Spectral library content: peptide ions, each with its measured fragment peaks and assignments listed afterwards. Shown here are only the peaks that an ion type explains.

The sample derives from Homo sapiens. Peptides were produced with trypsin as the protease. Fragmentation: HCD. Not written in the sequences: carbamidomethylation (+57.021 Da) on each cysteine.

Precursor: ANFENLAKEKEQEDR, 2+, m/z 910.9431
120.080|28 "imm(F)"
169.061|19 "b2-NH3"
175.119|95 "y1"
186.087|100 "b2"
200.139|17 "int(AK)"
228.134|18 "int(NL)"
277.118|24 "int(FE)"
290.145|50 "y2"
333.155|58 "b3"
391.160|53 "int(NFE)"
419.190|14 "y3"
445.170|16 "b4-NH3"
462.196|32 "b4"
547.246|43 "y4"
559.213|18 "b5-NH3"
676.290|40 "y5"
680.346|22 "y11++"
680.845|22 "y11++ isotope"
689.323|23 "b6"
804.383|68 "y6"
818.401|26 "y13++"
Certainty: 99%